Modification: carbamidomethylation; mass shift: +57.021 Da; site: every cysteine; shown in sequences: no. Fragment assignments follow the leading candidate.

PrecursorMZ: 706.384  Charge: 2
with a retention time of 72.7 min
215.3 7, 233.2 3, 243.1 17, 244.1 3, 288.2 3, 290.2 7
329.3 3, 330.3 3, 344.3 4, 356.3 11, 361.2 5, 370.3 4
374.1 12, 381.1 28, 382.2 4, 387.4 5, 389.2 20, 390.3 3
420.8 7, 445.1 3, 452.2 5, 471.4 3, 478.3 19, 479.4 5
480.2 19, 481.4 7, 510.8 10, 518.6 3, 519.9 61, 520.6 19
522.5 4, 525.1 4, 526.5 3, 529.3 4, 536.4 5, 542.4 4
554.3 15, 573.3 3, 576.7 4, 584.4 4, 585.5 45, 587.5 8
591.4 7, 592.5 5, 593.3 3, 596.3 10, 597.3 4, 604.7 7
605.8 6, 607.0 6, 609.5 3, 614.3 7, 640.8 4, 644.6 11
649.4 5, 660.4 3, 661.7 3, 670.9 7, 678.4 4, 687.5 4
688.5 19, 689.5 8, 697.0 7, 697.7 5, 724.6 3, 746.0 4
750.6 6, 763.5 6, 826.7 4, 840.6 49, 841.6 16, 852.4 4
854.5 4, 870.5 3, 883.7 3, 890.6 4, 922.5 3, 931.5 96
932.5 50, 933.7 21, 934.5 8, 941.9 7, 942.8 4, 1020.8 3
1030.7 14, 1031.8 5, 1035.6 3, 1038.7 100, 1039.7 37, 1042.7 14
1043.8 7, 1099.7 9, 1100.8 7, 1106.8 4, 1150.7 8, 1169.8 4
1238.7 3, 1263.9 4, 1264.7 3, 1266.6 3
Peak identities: 215.3 = a2, 243.1 = b2, 288.2 = y2, 356.3 = b3-H2O, 370.3 = y3-NH3, 374.1 = b3, 387.4 = y3, 519.9 = y10++, 529.3 = y5, 554.3 = b5-H2O, 585.5 = y11++, 644.6 = y6, 840.6 = y8, 841.6 = y8 iso1, 1038.7 = y10, 1039.7 = y10 iso1, 1169.8 = y11
Assignment: ELMPTPVDAAVIR - 0.99
Formula: C62H106N16O19S | Calculated monoisotopic mass: 1410.7541 Da | Explained intensity: 38% | Cleavages seen: 7 of 12 | Protein match: SWIM zinc finger domain protein (MXAN_0141, Q1DFZ9) | Protein's organism: Myxococcus xanthus | Measured neutral mass: 1410.753 Da

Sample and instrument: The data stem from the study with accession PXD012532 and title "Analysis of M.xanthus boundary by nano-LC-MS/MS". Species: Myxococcus xanthus DK 1622. Sample details: strain: DK1622; material: colony cells from interaction zone; medium: CTT agar (1.5%); pairing: wild type with wild type (non-boundary); genotype: wild type. Proteolysis: trypsin. Spectra were acquired by CID fragmentation; the instrument was LTQ Orbitrap Velos. The fragment scans are low resolution (about ±0.5 m/z).